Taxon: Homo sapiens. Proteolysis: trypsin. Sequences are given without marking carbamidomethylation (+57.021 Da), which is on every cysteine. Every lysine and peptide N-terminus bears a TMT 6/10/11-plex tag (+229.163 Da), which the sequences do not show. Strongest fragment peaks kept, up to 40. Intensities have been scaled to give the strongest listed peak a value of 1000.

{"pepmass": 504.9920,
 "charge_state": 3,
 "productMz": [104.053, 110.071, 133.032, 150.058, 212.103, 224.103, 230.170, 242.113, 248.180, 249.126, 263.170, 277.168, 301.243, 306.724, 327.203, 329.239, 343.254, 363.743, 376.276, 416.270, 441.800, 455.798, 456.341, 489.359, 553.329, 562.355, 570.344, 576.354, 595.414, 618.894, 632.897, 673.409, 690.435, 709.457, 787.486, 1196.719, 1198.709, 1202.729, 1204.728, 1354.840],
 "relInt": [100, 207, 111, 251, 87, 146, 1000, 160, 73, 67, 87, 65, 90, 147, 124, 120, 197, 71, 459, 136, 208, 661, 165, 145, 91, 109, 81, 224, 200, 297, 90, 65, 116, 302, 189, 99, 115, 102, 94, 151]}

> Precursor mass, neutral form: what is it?
With 1.00728 as the proton mass, (m/z − 1.00728) × 3 = 1511.954 Da.

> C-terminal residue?
Lysine, written K.

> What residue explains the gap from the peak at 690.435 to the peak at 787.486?
The peaks are 97.051 apart, matching proline (P) with residue mass 97.053.

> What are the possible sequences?
LIRNPNSLK (0.99)

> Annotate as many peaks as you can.
- cleaved tag, 230.170
- b_3++, 306.724
- b_1+, 343.254
- b_4++, 363.743
- y_1+, 376.276
- b_2+, 456.341
- y_2+, 489.359
- b_3-NH3+, 595.414
- y_4-NH3+, 673.409
- y_4+, 690.435
- b_4-NH3+, 709.457
- y_5+, 787.486

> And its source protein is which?
Ephrin type-A receptor 4 (EPHA4, P54764), residues 881 to 889.

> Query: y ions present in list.
y1, y2, y4 and y5.

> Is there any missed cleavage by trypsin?
Cleavage was missed after R3, for a total of 1.

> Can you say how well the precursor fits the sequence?
Referenced to the computed m/z of 504.9924, the error is -0.8 ppm.